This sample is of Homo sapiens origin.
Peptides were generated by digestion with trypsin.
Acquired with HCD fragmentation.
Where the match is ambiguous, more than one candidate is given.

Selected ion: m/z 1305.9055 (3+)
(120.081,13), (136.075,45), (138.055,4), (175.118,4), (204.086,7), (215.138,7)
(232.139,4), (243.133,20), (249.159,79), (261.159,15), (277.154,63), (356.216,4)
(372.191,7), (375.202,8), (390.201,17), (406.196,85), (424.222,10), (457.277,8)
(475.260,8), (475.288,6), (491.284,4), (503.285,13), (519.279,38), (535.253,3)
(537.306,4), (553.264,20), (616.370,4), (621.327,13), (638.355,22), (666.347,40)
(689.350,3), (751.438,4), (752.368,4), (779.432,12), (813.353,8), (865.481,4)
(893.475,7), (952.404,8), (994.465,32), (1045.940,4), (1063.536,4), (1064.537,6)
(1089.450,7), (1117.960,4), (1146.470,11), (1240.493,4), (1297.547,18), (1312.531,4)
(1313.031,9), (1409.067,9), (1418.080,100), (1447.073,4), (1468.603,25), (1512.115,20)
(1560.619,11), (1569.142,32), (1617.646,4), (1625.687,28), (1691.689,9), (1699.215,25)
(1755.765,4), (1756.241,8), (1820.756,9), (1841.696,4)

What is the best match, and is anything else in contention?
YIELFLNSTPGGGSGMGGSGMGGYGRDGMDNQGGYGSVGR
Match confidence: 99%
Lower-ranked matches: none

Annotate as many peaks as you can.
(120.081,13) imm F, (136.075,45) imm Y, (138.055,4) ?, (175.118,4) y1, (204.086,7) ?, (215.138,7) int. IE-CO
(232.139,4) y2, (243.133,20) int. IE, (249.159,79) a2, (261.159,15) int. LF, (277.154,63) b2, (356.216,4) int. IEL
(372.191,7) int. ELF-H2O, (375.202,8) int. FLN, (390.201,17) int. ELF, (406.196,85) b3, (424.222,10) ?, (457.277,8) ?
(475.260,8) y5, (475.288,6) ?, (491.284,4) a4, (503.285,13) int. IELF, (519.279,38) b4, (535.253,3) ?
(537.306,4) ?, (553.264,20) ?, (616.370,4) ?, (621.327,13) ?, (638.355,22) a5, (666.347,40) b5
(689.350,3) ?, (751.438,4) a6, (752.368,4) y8, (779.432,12) b6, (813.353,8) y16^2+, (865.481,4) a7
(893.475,7) b7, (952.404,8) ?, (994.465,32) y10, (1045.940,4) y21^2+, (1063.536,4) b9-H2O, (1064.537,6) b9-NH3
(1089.450,7) y22^2+, (1117.960,4) y23^2+, (1146.470,11) y24^2+, (1240.493,4) y26^2+, (1297.547,18) y13, (1312.531,4) y28^2+
(1313.031,9) y28^2+ M+1, (1409.067,9) y31-H2O^2+, (1418.080,100) y31^2+, (1447.073,4) ?, (1468.603,25) y32^2+, (1512.115,20) y33^2+
(1560.619,11) y34-NH3^2+, (1569.142,32) y34^2+, (1617.646,4) ?, (1625.687,28) y16, (1691.689,9) ?, (1699.215,25) y36^2+
(1755.765,4) y37^2+, (1756.241,8) ?, (1820.756,9) ?, (1841.696,4) ?

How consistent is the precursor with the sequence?
Error in ppm: -2.6 (calculated m/z 1305.9088).

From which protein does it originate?
Heterogeneous nuclear ribonucleoprotein H3 (HNRNPH3, P31942), residues 262 to 301.

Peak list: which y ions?
y1, y2, y5, y8, y10, y13, y16, y21, y22, y23, y24, y26, y28, y31, y32, y33, y34, y36 and y37.